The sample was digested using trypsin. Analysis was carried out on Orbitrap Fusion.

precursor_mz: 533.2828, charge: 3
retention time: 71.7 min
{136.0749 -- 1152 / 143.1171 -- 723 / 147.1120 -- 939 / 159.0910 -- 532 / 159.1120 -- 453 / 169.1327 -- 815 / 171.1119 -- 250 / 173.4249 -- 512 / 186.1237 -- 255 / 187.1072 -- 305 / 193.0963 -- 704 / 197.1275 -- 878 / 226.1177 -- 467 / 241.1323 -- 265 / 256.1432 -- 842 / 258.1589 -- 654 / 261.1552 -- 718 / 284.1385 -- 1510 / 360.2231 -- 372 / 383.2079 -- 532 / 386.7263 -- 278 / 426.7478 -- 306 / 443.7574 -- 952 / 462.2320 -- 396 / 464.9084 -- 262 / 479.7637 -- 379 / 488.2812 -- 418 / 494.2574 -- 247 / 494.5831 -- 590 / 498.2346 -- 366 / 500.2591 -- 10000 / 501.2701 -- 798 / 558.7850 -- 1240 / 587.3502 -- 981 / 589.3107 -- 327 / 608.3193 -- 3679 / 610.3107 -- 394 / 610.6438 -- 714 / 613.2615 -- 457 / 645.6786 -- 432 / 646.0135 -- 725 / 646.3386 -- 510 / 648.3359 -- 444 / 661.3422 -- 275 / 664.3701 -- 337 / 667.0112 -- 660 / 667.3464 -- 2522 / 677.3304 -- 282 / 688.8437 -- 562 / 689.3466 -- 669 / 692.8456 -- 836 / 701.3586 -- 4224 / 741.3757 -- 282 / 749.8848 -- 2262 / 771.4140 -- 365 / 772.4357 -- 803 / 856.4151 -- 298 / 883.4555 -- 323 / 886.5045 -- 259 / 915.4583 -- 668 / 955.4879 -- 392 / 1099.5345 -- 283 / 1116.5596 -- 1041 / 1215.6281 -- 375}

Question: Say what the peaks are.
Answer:
147.11  y1+
159.09  W immonium
169.13  a2+
186.12  GK internal
197.13  b2+
256.14  PW-CO internal
261.16  y2+
284.14  PW internal
360.22  y3+
383.21  b3+
443.76  y8++
488.28  y4+
498.23  PWVD internal
500.26  y13+++
501.27  y9++
558.79  y10++
587.35  y5+
608.32  y11++
613.26  PWVDD internal
692.85  y12-NH3++
701.36  y12++
741.38  y13-NH3++
749.88  y13++
886.50  y8+
1099.53  y10-NH3+
1116.56  y10+
1215.63  y11+

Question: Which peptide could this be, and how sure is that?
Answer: VPWVDDNGKVQVNK
Certainty: almost certain, 99%